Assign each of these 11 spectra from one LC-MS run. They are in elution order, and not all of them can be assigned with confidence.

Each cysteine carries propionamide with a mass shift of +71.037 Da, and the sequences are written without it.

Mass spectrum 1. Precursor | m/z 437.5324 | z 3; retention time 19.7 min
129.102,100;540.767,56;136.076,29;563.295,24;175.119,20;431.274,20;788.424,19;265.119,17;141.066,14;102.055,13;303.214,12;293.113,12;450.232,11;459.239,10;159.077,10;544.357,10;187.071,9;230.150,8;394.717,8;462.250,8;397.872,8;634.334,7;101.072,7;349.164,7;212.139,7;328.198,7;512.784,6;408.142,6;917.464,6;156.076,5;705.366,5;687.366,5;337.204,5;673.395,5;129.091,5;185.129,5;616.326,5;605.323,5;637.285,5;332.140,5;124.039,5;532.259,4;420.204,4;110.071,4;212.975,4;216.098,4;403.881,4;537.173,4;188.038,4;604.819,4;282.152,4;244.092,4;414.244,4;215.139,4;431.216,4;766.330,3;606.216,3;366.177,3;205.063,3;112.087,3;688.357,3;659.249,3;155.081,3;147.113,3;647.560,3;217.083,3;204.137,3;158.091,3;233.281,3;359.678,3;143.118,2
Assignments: {"y1": 175.119, "y2": 349.164, "y3": 462.250, "y4": 563.295, "y4^2": 282.152, "y5": 634.334, "y6": 705.366, "b2": 187.071, "b3": 244.092, "b6": 606.216, "y1-17": 158.091, "y2-17": 332.140, "y5-18": 616.326, "y6-18": 687.366, "b7-18": 659.249, "a2": 159.077, "a3": 216.098, "imm Q": 101.072, "imm E": 102.055, "imm R-17": 112.087}
Assignment: GEGM(+15.99)SQAATICR
Est. probability: 99%
Elemental formula: C50H87N17O20S2
Theoretical neutral mass: 1309.5755 Da
Observed mass: 1309.575 Da
Probable co-eluting peptide: TKYEDEIQKR [z=3] - b2 230.150, y2 303.214, y3 431.274, y4 544.357, b5 637.285, y5 673.395, b6 766.330, y6 788.424, y7 917.464

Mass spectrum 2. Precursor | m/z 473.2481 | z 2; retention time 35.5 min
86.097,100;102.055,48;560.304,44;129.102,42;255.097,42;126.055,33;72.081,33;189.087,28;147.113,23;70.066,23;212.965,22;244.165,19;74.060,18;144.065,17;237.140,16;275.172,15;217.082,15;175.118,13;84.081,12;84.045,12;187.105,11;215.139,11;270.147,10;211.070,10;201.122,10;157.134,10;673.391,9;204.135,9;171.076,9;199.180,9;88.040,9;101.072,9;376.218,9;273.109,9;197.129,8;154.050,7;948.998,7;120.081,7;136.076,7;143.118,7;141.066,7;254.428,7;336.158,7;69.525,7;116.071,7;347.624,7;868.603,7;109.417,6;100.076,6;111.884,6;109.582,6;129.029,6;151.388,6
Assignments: {"y1": 147.113, "y2": 204.135, "y3": 275.172, "y4": 376.218, "y5^2": 237.140, "y6": 560.304, "y7": 673.391, "b1": 144.065, "b2": 273.109, "y1-18": 129.102, "y2-17": 187.105, "b2-18": 255.097, "a1": 116.071, "internal PTA": 270.147, "imm P": 70.066, "imm T": 74.060, "imm E-18": 84.045, "imm K-17": 84.081, "imm L/I": 86.097, "imm E": 102.055}
Assignment: (+42.01)-TELSPTAGK
Est. probability: 99%
Elemental formula: C40H68N10O16
Theoretical neutral mass: 944.4815 Da
Observed mass: 944.482 Da

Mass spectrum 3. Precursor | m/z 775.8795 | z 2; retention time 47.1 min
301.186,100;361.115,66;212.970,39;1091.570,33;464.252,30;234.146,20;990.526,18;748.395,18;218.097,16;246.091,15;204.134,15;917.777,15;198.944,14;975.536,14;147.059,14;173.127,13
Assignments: {"y2": 204.134, "y3": 301.186, "y4": 464.252, "y7": 748.395, "y9": 990.526, "y10": 1091.570, "b2": 246.091, "b3": 361.115, "a1": 147.059, "a2": 218.097}
Assignment: CADVTLEGQVYPGK
Est. probability: 99%
Elemental formula: C67H107N17O23S
Theoretical neutral mass: 1549.7446 Da
Observed mass: 1549.744 Da

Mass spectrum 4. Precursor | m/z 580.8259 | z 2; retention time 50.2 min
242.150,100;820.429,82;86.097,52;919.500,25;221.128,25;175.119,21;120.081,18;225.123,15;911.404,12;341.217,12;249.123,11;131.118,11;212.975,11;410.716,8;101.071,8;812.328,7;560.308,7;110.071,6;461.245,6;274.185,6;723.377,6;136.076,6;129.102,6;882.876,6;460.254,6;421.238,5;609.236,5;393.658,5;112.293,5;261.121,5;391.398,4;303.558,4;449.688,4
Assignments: {"y1": 175.119, "y5": 461.245, "y6": 560.308, "y7": 723.377, "y8": 820.429, "y8^2": 410.716, "y9": 919.500, "y9^2": 460.254, "b2": 242.150, "b3": 341.217, "b2-17": 225.123, "internal PY": 261.121, "imm L/I": 86.097, "imm Q": 101.071, "imm Y": 136.076}
Assignment: LQVPYVGASAR
Est. probability: 99%
Elemental formula: C52H85N15O15
Theoretical neutral mass: 1159.6350 Da
Observed mass: 1159.637 Da

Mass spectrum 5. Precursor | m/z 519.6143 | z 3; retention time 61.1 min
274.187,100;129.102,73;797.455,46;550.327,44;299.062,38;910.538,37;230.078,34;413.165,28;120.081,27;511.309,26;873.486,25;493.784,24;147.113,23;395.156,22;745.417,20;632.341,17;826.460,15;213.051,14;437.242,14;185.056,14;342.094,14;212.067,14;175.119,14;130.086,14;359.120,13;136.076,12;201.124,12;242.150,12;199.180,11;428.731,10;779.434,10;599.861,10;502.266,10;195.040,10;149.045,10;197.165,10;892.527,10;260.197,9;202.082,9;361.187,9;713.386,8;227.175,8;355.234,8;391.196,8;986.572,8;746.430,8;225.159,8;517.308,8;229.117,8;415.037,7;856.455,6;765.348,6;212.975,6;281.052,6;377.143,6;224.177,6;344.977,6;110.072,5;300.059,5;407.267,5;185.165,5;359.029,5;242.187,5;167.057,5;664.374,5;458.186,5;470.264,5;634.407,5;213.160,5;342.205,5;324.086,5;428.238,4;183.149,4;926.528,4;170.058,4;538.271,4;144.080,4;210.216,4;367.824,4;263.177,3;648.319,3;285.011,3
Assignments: {"y1": 175.119, "y2": 274.187, "y4": 517.308, "y5": 632.341, "y6": 745.417, "y7": 873.486, "y7^2": 437.242, "y8": 986.572, "y8^2": 493.784, "y9^2": 550.327, "y10^2": 599.861, "y11^2": 664.374, "b2": 230.078, "b3": 359.120, "b4": 458.186, "y7-17": 856.455, "y7-18^2": 428.238, "y7-17^2": 428.731, "b2-18": 212.067, "b2-17": 213.051, "b3-17": 342.094, "a2": 202.082, "internal EVL": 342.205, "internal LLQ": 355.234, "internal LQID": 470.264}
Assignment: DNEVLLQIDKDVR
Est. probability: 99%
Elemental formula: C66H113N19O24
Theoretical neutral mass: 1555.8206 Da
Observed mass: 1555.821 Da
Probable co-eluting peptide: KLYNLFLK [z=2] - y1 147.113, b2 242.187, y2 260.197, y3 407.267, y6 797.455, b7 892.527, y7 910.538

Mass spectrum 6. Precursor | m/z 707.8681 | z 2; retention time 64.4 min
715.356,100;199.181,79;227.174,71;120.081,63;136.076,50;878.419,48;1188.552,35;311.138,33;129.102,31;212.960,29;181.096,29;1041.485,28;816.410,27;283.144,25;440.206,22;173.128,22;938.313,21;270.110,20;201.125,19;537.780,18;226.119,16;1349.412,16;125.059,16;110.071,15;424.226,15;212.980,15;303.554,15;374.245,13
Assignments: {"y6": 715.356, "y7": 878.419, "y8": 1041.485, "y9": 1188.552, "b2": 227.174, "b3": 374.245, "y1-18": 129.102, "a2": 199.181, "internal FY-28": 283.144, "internal FY": 311.138, "imm F": 120.081, "imm Y": 136.076}
Assignment: ILFYYPNEVEK
Est. probability: 90%
Elemental formula: C69H99N13O19
Theoretical neutral mass: 1413.7180 Da
Observed mass: 1413.722 Da

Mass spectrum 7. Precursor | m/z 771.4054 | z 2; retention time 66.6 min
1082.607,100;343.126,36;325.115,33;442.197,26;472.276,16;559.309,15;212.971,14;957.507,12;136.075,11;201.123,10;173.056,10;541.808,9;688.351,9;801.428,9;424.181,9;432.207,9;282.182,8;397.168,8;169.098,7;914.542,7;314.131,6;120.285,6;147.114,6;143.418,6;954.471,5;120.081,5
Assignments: {"y1": 147.114, "y4": 472.276, "y5": 559.309, "y6": 688.351, "y7": 801.428, "y10": 1082.607, "y10^2": 541.808, "b2": 173.056, "b4-18": 343.126, "b5-18": 442.197, "internal PA": 169.098, "internal TV": 201.123, "internal PAL": 282.182}
Assignment: DGSTVPALLESPVEK
Est. probability: 99%
Elemental formula: C67H112N16O25
Theoretical neutral mass: 1540.7985 Da
Observed mass: 1540.796 Da

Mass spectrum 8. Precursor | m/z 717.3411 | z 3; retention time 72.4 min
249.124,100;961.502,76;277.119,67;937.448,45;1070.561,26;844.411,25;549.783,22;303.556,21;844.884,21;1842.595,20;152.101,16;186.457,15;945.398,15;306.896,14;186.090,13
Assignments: {"y9": 961.502, "y10^2": 549.783, "y15^2": 844.411, "y17^2": 937.448, "b2": 277.119, "a2": 249.124}
Assignment: FESVMTDLEHPSPSEVFAK
Est. probability: 60%
Close rivals: none of these (40%)
Observed mass: 2149.001 Da

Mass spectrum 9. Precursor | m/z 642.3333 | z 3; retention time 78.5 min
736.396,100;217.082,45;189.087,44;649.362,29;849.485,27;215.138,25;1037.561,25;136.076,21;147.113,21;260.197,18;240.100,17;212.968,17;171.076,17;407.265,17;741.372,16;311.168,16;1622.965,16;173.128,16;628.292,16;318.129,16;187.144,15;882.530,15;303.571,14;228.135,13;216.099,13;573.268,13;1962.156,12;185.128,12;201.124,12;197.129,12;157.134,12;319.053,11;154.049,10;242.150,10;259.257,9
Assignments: {"y1": 147.113, "y2": 260.197, "y3": 407.265, "y6": 649.362, "y7": 736.396, "y8": 849.485, "y10": 1037.561, "b2": 217.082, "b3": 318.129, "b7-18": 628.292, "b8-18": 741.372, "a2": 189.087, "internal LS-28": 173.128, "internal IT-28": 187.144, "internal IT-18": 197.129, "internal LS": 201.124, "internal IT": 215.138, "internal TGG": 216.099, "internal GGI": 228.135}
Assignment: SETGGITLESTLSGNAFLK
Est. probability: 99%
Elemental formula: C83H137N21O31
Theoretical neutral mass: 1923.9789 Da
Observed mass: 1923.978 Da

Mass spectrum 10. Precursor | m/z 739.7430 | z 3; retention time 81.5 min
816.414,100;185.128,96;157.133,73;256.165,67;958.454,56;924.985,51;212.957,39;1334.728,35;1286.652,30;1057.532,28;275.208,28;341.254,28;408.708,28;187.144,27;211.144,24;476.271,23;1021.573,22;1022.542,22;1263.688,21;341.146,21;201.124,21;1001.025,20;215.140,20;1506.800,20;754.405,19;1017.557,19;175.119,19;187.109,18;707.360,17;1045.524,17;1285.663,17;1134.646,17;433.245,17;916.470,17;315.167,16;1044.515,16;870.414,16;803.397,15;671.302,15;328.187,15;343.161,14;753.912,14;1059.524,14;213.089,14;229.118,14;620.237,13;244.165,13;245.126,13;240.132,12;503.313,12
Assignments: {"y2": 275.208, "y4": 503.313, "y9": 1021.573, "y10": 1134.646, "y11": 1263.688, "y12": 1334.728, "y14": 1506.800, "y14^2": 753.912, "y18^2": 924.985, "b2": 185.128, "b3": 256.165, "y3-17^2": 187.109, "y18-17^2": 916.470, "a2": 157.133, "internal GGEV": 343.161}
Assignment: LAAIGGEVTAAELFNSGIIDKK
Est. probability: 90%
Elemental formula: C99H165N25O32
Theoretical neutral mass: 2216.2052 Da
Observed mass: 2216.207 Da

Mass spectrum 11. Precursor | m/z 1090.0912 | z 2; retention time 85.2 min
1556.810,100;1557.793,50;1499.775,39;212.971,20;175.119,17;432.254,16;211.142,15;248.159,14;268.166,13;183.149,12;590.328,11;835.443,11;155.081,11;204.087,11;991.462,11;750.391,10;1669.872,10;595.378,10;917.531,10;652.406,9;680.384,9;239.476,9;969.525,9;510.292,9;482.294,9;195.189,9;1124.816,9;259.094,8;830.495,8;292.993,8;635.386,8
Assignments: {"y1": 175.119, "y4": 432.254, "y7": 830.495, "y8": 917.531, "y13": 1499.775, "y13^2": 750.391, "y14": 1556.810, "y15": 1669.872, "y15^2": 835.443, "b5": 510.292, "a5": 482.294, "internal GP": 155.081, "internal PL-28": 183.149, "internal PL": 211.142, "internal GPL": 268.166}
Assignment: LEGPLLGPQELDSWLVGTVR
Est. probability: 90%
Elemental formula: C99H159N25O30
Theoretical neutral mass: 2178.1685 Da
Observed mass: 2178.168 Da

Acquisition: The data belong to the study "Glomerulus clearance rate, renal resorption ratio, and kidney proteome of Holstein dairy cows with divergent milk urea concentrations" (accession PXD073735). The sample derives from Bos taurus. Protein digestion was performed with trypsin. The data come from Q Exactive HF.